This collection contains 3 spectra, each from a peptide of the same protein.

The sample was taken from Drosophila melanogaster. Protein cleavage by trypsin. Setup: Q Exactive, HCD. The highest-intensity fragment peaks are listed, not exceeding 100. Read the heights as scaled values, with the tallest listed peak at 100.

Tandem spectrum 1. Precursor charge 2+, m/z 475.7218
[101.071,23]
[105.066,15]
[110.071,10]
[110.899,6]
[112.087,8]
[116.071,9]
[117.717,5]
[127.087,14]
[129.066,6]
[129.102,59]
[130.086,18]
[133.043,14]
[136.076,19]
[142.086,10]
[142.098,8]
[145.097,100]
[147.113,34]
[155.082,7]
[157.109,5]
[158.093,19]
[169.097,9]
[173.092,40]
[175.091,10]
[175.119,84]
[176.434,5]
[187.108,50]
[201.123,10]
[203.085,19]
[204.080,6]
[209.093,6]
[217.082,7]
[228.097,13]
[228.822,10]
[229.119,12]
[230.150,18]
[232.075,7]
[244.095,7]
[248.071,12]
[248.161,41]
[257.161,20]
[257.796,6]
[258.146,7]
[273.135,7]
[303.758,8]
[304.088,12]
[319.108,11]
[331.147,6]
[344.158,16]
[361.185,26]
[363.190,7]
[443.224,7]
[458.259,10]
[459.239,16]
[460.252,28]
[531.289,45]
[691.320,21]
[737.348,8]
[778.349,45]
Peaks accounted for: 175.119: y1, 361.185: y3, 460.252: y4, 531.289: y5, 691.320: y6, 778.349: y7, 173.092: b2, 157.109: y1-H2O, 158.093: y1-NH3, 344.158: y3-NH3, 443.224: y4-NH3, 155.082: b2-H2O, 145.097: a2, 204.080: internal-C[Carbamidomethyl]A-CO, 232.075: internal-C[Carbamidomethyl]A, 248.071: internal-SC[Carbamidomethyl], 319.108: internal-ASC[Carbamidomethyl], 331.147: internal-C[Carbamidomethyl]AV, 112.087: R-NH3 immonium, 133.043: C(cam) immonium
Peptide call: TASC[Carbamidomethyl]AVGER
Match confidence: 99%
Close rivals: n/a

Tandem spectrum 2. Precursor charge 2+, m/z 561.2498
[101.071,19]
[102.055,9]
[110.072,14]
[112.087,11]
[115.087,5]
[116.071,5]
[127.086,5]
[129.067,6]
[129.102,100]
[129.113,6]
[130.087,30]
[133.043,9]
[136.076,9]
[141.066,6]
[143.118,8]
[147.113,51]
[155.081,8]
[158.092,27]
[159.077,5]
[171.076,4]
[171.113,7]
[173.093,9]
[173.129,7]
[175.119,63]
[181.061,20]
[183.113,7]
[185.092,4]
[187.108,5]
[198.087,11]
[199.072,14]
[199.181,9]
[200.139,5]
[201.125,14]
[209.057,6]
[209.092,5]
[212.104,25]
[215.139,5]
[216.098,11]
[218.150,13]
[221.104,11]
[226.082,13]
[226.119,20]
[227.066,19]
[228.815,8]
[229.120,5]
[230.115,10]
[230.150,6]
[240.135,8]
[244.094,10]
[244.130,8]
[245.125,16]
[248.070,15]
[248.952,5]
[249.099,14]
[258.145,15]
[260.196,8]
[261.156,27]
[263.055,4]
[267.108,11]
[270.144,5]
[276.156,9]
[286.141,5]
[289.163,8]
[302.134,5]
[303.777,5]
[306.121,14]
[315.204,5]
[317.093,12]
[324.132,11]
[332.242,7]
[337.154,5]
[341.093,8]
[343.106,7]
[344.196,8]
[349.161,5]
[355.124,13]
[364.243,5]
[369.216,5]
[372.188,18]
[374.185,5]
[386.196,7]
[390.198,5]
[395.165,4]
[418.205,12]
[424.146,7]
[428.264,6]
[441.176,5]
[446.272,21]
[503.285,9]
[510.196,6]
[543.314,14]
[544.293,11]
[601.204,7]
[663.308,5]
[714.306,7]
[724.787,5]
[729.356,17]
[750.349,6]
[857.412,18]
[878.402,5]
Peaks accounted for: 147.113: y1, 261.156: y2, 390.198: y3, 503.285: y4, 663.308: y5, 750.349: y6, 878.402: y7, 244.094: b2, 129.102: y1-H2O, 130.087: y1-NH3, 244.130: y2-NH3, 372.188: y3-H2O, 226.082: b2-H2O, 227.066: b2-NH3, 355.124: b3-NH3, 441.176: b4-H2O, 601.204: b5-H2O, 101.071: a1, 216.098: a2, 102.055: E immonium, 133.043: C(cam) immonium
Peptide call: QDQSC[Carbamidomethyl]IENK
Match confidence: 99%
Close rivals: n/a

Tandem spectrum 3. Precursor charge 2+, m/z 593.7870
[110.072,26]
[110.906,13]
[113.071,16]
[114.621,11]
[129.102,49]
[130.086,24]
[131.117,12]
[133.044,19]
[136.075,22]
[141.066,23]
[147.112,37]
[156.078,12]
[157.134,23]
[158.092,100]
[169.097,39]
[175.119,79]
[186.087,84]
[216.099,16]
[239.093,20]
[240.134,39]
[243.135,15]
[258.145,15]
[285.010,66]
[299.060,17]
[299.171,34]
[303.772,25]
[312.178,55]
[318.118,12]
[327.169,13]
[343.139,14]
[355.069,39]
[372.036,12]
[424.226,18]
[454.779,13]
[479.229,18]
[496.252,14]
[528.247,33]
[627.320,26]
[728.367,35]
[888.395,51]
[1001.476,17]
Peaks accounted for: 175.119: y1, 312.178: y2, 528.247: y4, 627.320: y5, 728.367: y6, 888.395: y7, 1001.476: y8, 186.087: b2, 299.171: b3, 158.092: a2, 110.072: H immonium, 133.044: C(cam) immonium
Peptide call: NALC[Carbamidomethyl]TVSEHR
Match confidence: 99%
Close rivals: n/a

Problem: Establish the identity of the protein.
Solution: Dumpy, isoform Q (dpy, M9PB30).